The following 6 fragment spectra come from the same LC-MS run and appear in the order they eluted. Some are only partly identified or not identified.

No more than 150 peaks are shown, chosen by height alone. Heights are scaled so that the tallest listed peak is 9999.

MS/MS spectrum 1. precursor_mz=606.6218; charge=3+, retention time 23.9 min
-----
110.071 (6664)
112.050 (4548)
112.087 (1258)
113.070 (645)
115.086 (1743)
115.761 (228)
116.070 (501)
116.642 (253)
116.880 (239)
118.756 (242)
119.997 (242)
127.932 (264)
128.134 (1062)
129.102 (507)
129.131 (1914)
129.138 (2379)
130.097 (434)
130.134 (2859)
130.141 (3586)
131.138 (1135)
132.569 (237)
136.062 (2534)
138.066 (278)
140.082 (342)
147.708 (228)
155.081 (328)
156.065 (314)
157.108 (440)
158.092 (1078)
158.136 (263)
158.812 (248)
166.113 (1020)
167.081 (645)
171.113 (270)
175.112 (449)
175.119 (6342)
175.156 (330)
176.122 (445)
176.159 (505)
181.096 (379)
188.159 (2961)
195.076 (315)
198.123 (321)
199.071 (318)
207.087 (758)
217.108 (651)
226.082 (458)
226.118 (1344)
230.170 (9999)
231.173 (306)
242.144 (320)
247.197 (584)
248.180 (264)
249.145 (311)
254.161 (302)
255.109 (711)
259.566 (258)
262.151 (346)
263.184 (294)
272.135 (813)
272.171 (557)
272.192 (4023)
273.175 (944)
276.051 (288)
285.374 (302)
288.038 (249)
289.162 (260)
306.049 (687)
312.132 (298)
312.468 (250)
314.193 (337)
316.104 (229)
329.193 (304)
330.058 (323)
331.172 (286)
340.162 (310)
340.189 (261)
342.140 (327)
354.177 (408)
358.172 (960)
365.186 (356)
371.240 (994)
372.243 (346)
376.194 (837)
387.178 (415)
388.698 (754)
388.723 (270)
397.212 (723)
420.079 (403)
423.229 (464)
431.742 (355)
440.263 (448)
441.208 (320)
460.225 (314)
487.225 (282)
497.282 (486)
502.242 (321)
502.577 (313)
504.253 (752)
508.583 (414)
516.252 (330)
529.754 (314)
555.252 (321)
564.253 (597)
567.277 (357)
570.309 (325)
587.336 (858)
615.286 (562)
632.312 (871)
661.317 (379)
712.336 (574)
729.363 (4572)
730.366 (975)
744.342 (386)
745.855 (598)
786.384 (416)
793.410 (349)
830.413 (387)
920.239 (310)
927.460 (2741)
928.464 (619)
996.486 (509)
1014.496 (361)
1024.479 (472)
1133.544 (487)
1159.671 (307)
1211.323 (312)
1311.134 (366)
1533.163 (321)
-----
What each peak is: none
Assignment: unknown

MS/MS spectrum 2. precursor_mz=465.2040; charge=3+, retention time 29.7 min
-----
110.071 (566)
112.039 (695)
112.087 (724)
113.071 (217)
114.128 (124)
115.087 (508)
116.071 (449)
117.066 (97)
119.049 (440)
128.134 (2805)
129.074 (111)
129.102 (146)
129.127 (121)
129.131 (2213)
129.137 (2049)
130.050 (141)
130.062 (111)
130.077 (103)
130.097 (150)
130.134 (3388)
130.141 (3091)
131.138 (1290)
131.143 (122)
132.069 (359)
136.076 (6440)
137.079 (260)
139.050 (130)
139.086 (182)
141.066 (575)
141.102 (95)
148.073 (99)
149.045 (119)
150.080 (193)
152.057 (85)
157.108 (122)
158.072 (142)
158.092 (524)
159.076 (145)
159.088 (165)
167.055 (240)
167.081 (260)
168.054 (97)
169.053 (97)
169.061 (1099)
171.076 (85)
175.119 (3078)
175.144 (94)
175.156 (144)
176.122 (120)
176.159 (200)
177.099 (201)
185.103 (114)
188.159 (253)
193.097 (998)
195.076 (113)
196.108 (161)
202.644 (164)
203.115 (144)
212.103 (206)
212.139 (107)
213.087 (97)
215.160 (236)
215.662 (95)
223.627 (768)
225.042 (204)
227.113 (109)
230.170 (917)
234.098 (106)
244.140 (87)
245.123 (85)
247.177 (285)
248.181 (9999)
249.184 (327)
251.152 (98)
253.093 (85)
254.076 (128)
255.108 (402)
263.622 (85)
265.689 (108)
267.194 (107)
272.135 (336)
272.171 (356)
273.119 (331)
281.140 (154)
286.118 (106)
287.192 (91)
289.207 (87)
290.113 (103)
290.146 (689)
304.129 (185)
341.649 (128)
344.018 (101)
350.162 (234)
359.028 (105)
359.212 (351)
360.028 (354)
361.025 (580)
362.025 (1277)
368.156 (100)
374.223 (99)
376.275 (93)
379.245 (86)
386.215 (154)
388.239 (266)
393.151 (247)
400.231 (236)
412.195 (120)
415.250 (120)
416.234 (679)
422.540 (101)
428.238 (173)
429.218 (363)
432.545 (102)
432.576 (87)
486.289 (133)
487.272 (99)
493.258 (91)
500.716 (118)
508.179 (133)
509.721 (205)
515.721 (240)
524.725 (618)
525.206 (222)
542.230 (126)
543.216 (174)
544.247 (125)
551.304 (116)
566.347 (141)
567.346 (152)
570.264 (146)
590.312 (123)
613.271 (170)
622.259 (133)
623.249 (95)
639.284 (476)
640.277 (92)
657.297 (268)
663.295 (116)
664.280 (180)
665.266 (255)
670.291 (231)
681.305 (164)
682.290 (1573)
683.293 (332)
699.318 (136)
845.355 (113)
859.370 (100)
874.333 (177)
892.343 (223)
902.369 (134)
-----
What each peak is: none
Assignment: unassigned

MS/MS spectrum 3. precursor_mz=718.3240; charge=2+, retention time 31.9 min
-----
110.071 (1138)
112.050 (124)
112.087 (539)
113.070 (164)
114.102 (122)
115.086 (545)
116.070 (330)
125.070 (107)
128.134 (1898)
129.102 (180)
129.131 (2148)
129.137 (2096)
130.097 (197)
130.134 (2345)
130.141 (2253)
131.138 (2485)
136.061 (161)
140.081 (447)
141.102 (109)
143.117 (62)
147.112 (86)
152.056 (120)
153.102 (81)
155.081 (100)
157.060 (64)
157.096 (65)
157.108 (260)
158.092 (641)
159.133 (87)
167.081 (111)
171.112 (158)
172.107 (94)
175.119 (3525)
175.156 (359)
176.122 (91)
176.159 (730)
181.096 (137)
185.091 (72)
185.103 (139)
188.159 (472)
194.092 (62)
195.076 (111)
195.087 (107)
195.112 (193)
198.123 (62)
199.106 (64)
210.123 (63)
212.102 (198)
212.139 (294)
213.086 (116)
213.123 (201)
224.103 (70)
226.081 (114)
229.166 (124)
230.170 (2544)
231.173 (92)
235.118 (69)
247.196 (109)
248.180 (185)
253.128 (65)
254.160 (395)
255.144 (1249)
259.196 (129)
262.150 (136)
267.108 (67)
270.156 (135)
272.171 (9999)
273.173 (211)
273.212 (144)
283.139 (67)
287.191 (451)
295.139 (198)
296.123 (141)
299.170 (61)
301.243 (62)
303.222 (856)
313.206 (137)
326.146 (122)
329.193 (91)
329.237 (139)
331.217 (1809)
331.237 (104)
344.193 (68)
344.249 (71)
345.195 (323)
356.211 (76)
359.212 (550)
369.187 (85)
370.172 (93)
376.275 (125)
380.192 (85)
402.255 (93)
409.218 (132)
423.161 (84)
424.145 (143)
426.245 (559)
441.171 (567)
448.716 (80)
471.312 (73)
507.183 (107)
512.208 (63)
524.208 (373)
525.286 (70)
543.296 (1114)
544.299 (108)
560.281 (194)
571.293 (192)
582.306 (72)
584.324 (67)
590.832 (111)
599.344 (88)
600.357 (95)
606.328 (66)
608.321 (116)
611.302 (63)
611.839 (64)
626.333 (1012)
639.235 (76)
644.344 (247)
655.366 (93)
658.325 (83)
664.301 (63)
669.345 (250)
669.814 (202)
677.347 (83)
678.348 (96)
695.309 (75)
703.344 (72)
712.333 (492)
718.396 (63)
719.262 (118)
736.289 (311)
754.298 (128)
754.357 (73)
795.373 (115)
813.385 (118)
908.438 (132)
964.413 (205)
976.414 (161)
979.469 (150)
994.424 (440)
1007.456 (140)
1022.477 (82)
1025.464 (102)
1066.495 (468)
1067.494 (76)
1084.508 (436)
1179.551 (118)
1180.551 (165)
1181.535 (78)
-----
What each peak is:
* 112.087 = immonium R-NH3
* 128.134 = reporter
* 129.131 = reporter
* 129.137 = reporter
* 130.134 = reporter
* 130.141 = reporter
* 131.138 = reporter
* 157.108 = y1-H2O
* 158.092 = y1-NH3
* 175.119 = y1
* 176.122 = y1 M+1
* 185.091 = PD-CO internal
* 212.102 = PN internal
* 213.086 = PD internal
* 230.170 = whole tag
* 231.173 = whole tag M+1
* 254.160 = y2-H2O
* 255.144 = y2-NH3
* 272.171 = y2
* 273.173 = y2 M+1
* 303.222 = a1
* 326.146 = PNN internal
* 331.217 = b1
* 369.187 = y3-H2O
* 370.172 = y3-NH3
* 441.171 = PNND internal
* 525.286 = b3-H2O
* 543.296 = b3
* 544.299 = b3 M+1
* 626.333 = b4-H3PO4
* 695.309 = y6-NH3
* 712.333 = y6
* 795.373 = y7-H3PO4
* 1007.456 = y9-H3PO4
* 1066.495 = b8-H3PO4
* 1067.494 = b8-H3PO4 M+1
Assignment: [+229.1629]-TPDT[+79.9663]PNNDPR (moderate)

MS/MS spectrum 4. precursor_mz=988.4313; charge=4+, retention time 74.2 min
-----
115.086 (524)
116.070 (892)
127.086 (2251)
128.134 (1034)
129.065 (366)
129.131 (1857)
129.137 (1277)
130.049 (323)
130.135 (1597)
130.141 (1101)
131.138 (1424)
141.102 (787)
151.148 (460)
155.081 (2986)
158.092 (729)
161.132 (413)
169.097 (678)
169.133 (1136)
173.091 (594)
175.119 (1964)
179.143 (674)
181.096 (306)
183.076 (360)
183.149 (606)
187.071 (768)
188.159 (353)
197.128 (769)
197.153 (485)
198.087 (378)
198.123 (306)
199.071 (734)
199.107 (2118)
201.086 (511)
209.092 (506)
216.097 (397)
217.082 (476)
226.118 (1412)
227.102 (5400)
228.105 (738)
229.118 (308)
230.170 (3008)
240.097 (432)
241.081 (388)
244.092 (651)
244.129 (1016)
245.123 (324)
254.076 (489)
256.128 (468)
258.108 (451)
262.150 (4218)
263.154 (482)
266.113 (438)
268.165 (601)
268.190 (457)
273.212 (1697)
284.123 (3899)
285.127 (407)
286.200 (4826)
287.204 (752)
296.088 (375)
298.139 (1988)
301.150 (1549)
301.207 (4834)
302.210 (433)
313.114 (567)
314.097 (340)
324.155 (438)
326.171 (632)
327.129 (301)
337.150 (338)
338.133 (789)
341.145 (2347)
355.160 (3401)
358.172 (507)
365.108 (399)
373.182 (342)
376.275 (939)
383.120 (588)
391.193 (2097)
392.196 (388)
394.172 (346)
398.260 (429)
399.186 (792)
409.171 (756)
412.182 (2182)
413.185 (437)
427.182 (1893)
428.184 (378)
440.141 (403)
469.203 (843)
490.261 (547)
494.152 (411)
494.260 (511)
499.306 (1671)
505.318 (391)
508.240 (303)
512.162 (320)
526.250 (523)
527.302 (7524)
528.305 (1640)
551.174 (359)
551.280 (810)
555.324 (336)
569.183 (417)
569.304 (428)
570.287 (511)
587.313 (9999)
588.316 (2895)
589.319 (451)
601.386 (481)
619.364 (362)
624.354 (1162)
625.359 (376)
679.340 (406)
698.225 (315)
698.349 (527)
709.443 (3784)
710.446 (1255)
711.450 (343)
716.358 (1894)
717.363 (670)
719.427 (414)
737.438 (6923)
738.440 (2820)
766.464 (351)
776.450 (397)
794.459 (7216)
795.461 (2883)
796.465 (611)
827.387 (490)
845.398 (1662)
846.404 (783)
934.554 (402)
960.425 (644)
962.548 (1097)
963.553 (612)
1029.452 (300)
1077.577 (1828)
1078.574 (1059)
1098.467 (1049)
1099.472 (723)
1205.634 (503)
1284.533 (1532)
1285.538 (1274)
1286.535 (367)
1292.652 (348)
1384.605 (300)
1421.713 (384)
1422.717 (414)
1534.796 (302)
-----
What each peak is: none
Assignment: unassigned

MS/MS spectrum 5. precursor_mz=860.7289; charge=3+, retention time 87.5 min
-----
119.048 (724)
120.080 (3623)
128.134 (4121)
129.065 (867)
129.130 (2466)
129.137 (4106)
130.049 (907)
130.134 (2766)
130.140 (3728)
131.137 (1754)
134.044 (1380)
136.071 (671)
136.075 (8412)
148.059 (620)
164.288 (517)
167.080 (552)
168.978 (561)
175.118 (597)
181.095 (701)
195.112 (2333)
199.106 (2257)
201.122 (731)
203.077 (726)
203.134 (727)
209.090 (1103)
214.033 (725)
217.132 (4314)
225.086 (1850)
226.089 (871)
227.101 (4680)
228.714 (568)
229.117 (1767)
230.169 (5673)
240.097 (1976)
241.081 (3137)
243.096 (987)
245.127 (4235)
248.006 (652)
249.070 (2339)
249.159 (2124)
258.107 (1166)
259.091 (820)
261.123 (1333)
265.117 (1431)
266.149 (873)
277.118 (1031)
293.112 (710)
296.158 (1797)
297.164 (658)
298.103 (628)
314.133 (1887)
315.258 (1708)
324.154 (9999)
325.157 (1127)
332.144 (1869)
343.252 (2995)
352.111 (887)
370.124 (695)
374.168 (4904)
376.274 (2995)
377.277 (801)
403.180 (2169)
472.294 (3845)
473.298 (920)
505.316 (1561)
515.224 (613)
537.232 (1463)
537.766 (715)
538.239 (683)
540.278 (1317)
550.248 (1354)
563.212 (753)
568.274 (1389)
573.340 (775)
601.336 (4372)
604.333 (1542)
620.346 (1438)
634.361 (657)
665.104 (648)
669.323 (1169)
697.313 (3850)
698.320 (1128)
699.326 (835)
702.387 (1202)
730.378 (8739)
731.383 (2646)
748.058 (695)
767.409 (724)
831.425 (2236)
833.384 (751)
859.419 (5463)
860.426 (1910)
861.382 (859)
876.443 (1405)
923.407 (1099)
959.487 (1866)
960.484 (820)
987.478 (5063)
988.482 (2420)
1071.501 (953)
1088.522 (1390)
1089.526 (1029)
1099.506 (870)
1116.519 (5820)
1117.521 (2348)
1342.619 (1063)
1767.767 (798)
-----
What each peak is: none
Assignment: no reliable match

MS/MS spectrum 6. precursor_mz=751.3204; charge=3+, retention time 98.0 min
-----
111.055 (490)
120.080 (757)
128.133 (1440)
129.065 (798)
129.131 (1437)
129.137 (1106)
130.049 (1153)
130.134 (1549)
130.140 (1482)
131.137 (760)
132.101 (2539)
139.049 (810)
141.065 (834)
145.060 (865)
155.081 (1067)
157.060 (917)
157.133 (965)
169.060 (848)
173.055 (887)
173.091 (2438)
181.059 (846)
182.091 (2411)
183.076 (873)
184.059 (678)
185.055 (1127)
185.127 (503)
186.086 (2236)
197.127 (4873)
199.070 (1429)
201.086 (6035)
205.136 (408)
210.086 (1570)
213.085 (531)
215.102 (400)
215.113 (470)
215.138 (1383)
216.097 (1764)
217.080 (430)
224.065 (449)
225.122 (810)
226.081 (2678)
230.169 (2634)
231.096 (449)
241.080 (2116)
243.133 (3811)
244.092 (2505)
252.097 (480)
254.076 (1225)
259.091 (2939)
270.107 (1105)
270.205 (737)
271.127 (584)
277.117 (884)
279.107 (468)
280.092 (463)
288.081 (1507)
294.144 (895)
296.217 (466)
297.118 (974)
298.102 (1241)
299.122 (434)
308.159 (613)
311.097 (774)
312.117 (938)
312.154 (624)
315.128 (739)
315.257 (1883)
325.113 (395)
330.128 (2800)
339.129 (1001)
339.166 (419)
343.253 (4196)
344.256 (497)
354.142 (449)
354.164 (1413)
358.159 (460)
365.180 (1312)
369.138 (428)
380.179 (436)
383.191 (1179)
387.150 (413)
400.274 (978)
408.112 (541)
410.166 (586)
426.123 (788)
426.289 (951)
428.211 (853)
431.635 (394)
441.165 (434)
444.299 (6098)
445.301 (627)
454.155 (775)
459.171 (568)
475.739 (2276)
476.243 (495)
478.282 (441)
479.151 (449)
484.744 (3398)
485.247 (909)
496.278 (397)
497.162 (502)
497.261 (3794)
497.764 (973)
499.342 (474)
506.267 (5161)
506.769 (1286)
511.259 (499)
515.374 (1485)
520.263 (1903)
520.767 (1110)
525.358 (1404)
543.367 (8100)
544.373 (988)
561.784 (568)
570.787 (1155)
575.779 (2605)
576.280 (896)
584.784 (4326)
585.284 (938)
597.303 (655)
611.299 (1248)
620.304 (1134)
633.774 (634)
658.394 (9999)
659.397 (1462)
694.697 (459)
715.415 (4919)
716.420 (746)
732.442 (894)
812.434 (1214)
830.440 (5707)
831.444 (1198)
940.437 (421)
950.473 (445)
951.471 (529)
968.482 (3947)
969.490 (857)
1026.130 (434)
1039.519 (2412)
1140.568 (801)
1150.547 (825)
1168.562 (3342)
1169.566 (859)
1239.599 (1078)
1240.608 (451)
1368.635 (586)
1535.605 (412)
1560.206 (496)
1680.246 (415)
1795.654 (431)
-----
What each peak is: none
Assignment: no reliable match

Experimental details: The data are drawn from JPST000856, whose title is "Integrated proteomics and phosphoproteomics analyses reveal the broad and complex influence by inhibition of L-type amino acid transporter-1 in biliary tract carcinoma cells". In terms of species, the sample is from Homo sapiens. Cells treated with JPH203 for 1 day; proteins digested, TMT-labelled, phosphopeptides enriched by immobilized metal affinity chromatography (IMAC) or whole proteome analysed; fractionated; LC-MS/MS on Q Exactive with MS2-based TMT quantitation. Experimental condition: strain: KKU-100; material: biliary tract cancer cells; extract: IMAC phosphopeptide enrichment. Digestion protease: trypsin. Source instrument: Q Exactive.